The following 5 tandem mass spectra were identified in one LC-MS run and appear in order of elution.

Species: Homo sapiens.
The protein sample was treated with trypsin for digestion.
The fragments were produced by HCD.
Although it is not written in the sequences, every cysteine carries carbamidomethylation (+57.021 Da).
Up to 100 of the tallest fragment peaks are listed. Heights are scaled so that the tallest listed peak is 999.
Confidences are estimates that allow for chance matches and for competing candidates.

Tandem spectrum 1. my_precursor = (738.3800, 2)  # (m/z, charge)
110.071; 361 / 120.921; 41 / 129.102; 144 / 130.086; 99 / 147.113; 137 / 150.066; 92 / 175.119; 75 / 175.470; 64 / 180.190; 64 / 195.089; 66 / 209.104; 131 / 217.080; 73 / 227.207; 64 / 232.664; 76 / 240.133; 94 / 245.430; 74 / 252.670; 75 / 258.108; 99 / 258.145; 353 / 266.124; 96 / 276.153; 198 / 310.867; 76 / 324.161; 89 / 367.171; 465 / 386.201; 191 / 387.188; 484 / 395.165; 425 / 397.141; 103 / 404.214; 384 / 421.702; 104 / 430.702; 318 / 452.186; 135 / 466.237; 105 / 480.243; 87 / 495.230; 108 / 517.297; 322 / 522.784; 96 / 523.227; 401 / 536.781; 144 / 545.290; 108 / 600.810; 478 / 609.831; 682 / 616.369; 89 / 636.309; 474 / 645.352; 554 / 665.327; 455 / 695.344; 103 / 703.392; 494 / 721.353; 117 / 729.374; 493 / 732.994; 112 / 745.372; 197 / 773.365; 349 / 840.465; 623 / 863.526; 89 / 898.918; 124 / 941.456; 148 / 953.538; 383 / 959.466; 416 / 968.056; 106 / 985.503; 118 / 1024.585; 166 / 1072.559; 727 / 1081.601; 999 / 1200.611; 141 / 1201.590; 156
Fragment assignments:
147.11  y1
276.15  y2
404.21  y3
517.30  y4
616.37  y5
703.39  y6
840.47  y7
953.54  y8
1024.59  y9
1081.60  y10
609.83  y11(2+)
645.35  y12(2+)
258.11  b3
395.17  b4
452.19  b5
523.23  b6
636.31  b7
773.37  b8
387.19  b8(2+)
430.70  b9(2+)
959.47  b10
480.24  b10(2+)
1072.56  b11
536.78  b11(2+)
1200.61  b12
600.81  b12(2+)
665.33  b13(2+)
129.10  y1-18
130.09  y1-17
258.15  y2-18
386.20  y3-18
421.70  b9-18(2+)
941.46  b10-18
367.17  a4
495.23  a6
745.37  a8
729.37  precursor-18(2+)
195.09  internal HG
209.10  internal AH
266.12  internal AHG
110.07  imm. H
Best candidate: GEAHGALHSVIQEK - 99%

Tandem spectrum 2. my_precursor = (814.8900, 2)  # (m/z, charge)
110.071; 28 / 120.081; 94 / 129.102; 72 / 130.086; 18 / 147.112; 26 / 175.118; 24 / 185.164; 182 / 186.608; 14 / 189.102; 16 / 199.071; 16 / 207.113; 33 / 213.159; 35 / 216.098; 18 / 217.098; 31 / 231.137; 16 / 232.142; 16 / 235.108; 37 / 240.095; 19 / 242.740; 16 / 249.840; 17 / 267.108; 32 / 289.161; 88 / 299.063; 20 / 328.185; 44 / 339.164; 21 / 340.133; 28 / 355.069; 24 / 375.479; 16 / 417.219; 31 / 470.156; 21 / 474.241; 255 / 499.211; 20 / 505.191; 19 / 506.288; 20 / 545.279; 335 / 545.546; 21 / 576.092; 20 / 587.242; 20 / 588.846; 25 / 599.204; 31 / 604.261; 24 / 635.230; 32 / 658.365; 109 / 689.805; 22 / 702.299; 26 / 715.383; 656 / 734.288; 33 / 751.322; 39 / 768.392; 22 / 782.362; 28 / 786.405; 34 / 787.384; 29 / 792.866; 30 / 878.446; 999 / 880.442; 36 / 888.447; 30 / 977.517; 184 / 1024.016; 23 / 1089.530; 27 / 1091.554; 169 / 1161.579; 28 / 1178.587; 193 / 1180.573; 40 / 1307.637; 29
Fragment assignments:
175.12  y1
232.14  y2
289.16  y3
417.22  y5
474.24  y6
545.28  y7
658.37  y8
715.38  y9
878.45  y10
977.52  y11
1091.55  y12
1178.59  y13
1307.64  y14
235.11  b2
751.32  b7
1161.58  y13-17
217.10  b2-18
635.23  b6-17
734.29  b7-17
207.11  a2
120.08  imm. F
Best candidate: FSSQ[Deamidated]SNVYGLAGGAGGR - 90%

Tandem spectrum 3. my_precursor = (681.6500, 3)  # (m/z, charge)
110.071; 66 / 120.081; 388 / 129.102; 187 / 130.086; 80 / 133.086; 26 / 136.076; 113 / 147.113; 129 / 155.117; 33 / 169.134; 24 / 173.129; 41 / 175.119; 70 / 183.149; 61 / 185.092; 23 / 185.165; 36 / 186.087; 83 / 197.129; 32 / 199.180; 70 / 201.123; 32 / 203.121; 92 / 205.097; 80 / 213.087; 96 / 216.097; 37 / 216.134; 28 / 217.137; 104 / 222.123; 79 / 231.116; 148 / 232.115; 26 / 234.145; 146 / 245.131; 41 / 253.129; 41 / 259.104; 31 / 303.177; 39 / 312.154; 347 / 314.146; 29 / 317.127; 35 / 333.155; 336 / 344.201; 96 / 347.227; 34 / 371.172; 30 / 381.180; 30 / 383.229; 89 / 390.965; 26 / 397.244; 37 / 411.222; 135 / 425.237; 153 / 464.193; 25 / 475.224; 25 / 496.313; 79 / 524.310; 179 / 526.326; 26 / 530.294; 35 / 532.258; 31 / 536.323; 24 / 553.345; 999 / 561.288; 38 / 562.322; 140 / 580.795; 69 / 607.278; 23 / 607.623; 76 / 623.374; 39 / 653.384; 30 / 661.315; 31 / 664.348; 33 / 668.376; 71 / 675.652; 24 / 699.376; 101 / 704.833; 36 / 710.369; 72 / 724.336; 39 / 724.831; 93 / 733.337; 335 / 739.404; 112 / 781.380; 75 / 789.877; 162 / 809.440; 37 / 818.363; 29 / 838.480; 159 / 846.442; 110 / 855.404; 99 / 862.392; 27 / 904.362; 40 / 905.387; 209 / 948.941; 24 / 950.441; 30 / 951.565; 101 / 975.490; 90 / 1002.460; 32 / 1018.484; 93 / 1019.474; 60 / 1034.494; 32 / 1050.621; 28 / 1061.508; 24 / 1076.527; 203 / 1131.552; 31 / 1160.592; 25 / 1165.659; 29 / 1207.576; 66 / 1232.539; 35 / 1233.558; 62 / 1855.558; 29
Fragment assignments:
147.11  y1
234.15  y2
347.23  y3
562.32  y5
699.38  y6
846.44  y7
975.49  y8
1076.53  y9
1207.58  y10
661.32  y11(2+)
704.83  y12(2+)
733.34  y13(2+)
789.88  y14(2+)
855.40  y15(2+)
205.10  b2
333.16  b3
464.19  b4
129.10  y1-18
130.09  y1-17
216.13  y2-18
724.34  y13-18(2+)
724.83  y13-17(2+)
781.38  y14-17(2+)
818.36  b8-17
675.65  precursor-17(3+)
259.10  internal GSN
317.13  internal GQM
110.07  imm. H
120.08  imm. F
Best candidate: FGQMLGSNMTEFHSQISK via the M+1 peak - 90%

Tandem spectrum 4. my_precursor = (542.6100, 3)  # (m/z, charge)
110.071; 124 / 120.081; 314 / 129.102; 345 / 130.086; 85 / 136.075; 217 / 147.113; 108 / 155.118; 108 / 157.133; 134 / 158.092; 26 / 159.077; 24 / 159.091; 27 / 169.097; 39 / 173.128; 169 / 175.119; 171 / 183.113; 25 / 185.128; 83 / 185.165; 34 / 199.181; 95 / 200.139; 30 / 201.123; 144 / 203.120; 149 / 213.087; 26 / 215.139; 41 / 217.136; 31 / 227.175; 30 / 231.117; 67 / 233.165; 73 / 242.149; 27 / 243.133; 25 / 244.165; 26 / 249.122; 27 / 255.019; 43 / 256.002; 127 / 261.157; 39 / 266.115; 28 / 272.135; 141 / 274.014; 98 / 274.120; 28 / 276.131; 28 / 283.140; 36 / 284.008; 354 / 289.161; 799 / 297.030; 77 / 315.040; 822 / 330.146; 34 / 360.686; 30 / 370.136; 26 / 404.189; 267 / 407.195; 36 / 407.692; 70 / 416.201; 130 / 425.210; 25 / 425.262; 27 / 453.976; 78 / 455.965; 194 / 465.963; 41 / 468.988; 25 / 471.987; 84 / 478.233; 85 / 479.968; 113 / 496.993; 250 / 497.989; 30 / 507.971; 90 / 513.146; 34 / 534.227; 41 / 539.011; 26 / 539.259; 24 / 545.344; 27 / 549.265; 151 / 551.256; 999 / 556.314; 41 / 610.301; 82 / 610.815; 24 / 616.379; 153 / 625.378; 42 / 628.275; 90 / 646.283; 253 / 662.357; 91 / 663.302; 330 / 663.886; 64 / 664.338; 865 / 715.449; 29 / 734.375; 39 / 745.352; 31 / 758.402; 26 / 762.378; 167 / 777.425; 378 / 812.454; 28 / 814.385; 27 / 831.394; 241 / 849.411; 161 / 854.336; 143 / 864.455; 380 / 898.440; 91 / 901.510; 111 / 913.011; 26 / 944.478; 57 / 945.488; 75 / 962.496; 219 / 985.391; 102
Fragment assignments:
175.12  y1
289.16  y2
404.19  y3
551.26  y4
276.13  y4(2+)
664.34  y5
777.43  y6
864.46  y7
407.20  b3
478.23  b4
549.27  b5
663.30  b6
762.38  b7
849.41  b8
425.21  b8(2+)
962.50  b9
158.09  y1-17
272.14  y2-17
534.23  y4-17
646.28  b6-17
745.35  b7-17
831.39  b8-18
416.20  b8-18(2+)
944.48  b9-18
173.13  internal SL-28
183.11  internal SL-18
199.18  internal LI-28
201.12  internal SL
227.18  internal LI
233.17  internal IF-28
261.16  internal IF
120.08  imm. F
136.08  imm. Y
Best candidate: KYDAANVSLIFDNR - 90%

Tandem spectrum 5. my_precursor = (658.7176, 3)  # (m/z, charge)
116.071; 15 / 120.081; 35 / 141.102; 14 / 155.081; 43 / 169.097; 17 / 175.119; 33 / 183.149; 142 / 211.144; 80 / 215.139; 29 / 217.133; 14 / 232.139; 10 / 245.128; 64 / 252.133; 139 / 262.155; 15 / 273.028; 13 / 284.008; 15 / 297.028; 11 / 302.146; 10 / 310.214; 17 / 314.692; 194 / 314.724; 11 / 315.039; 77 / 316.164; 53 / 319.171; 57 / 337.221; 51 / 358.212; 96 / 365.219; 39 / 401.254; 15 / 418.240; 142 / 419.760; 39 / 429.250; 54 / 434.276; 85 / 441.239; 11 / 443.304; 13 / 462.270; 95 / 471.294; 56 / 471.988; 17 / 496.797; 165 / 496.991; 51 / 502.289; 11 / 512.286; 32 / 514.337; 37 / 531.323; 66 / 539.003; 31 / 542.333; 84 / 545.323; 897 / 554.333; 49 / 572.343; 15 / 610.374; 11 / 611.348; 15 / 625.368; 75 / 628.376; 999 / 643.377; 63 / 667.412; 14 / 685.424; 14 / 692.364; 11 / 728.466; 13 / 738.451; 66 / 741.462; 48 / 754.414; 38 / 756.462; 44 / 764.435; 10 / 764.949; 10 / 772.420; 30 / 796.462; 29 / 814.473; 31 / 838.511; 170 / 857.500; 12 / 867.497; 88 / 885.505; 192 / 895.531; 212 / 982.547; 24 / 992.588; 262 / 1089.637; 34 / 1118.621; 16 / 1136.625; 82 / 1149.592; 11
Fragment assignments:
175.12  y1
232.14  y2
319.17  y3
418.24  y4
531.32  y5
628.38  y6
314.69  y6(2+)
741.46  y7
838.51  y8
419.76  y8(2+)
895.53  y9
992.59  y10
496.80  y10(2+)
1089.64  y11
545.32  y11(2+)
169.10  b2
316.16  b3
429.25  b4
542.33  b5
643.38  b6
756.46  b7
885.51  b8
1136.63  b11
302.15  y3-17
611.35  y6-17
625.37  b6-18
738.45  b7-18
867.50  b8-18
1118.62  b11-18
141.10  a2
401.25  a4
514.34  a5
728.47  a7
155.08  internal PG
183.15  internal PL-28
211.14  internal PL
215.14  internal LT
217.13  internal PF-28
245.13  internal PF
252.13  internal PPG
310.21  internal PLV
358.21  internal PFL
365.22  internal PGPL
462.27  internal PPGPL
471.29  internal PFLL
572.34  internal PFLLT
685.42  internal PFLLTL
120.08  imm. F
Best candidate: APFLLTLEPPGPLPLVSGR - 99%